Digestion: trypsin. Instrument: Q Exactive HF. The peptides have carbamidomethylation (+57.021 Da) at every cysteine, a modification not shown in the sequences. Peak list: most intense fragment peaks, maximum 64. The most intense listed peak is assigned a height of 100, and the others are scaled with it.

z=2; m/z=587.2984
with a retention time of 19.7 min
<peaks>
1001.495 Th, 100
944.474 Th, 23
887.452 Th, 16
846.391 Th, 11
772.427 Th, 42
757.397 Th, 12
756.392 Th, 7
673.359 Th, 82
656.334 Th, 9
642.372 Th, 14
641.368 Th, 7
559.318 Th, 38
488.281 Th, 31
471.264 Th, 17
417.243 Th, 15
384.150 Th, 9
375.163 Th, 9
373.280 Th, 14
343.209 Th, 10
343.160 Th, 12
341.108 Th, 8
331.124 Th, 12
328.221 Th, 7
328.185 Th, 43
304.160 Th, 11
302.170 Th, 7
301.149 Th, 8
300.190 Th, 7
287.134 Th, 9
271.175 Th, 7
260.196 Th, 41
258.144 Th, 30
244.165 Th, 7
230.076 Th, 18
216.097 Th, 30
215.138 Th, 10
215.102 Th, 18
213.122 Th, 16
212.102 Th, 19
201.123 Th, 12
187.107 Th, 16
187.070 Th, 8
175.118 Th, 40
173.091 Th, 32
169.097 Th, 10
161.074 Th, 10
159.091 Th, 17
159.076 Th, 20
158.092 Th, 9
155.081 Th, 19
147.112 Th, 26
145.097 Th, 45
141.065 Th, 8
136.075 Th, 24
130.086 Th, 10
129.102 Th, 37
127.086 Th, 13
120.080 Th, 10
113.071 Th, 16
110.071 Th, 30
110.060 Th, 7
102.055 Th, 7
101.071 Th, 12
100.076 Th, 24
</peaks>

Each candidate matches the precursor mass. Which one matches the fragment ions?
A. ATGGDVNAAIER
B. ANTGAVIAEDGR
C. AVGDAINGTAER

Result: A, ATGGDVNAAIER. How many b and y ions match? 12 for A, 3 for B and 3 for C.

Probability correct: 99%
Fragment annotation: 1001.495 [y10], 673.359 [y6], 145.097 [a2], 772.427 [y7], 175.118 [y1], 559.318 [y5], 173.091 [b2], 488.281 [y4], 216.097 [internal TGG], 944.474 [y9], 159.076 [internal TG], 155.081 [b2-H2O], 212.102 [b3-H2O], 230.076 [internal GGD], 215.102 [internal DV], 187.107 [internal DV-CO], 887.452 [y8], 417.243 [y3], 331.124 [internal TGGD], 304.160 [y2], 384.150 [b5-H2O], 287.134 [b4], 158.092 [y1-NH3], 656.334 [y6-NH3], 141.065 [internal TG-H2O], 102.055 [Imm-E]